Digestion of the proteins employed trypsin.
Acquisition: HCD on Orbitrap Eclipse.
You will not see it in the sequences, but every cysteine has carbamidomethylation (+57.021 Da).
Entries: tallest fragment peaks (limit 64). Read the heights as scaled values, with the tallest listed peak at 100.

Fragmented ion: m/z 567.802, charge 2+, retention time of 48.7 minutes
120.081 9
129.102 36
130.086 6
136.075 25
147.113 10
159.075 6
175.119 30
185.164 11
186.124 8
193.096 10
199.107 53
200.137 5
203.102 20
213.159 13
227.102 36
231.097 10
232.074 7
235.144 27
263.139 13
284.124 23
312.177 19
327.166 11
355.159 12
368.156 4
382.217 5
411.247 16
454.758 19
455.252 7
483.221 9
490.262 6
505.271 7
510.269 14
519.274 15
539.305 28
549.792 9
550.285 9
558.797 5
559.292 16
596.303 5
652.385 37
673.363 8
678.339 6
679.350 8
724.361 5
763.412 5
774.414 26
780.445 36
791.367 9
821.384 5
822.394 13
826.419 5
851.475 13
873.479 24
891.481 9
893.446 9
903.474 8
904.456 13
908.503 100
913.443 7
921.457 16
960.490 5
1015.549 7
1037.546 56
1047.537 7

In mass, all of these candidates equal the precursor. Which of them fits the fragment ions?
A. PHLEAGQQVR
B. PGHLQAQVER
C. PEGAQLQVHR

Answer: C
b and y ions with a match: 4 for A, 4 for B and 18 for C.

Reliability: 0.99
Labelled peaks: 175.119 = y1+, 199.107 = a2+, 227.102 = b2+, 284.124 = b3+, 312.177 = y2+, 327.166 = a4+, 355.159 = b4+, 382.217 = y6-NH3++, 411.247 = y3+, 454.758 = y8++, 483.221 = b5+, 510.269 = y9-H2O++, 519.274 = y9++, 539.305 = y4+, 558.797 = prec-H2O++, 559.292 = prec-NH3++, 596.303 = b6+, 652.385 = y5+, 724.361 = b7+, 763.412 = y6-NH3+, 780.445 = y6+, 851.475 = y7+, 891.481 = y8-NH3+, 908.503 = y8+, 960.490 = b9+, 1037.546 = y9+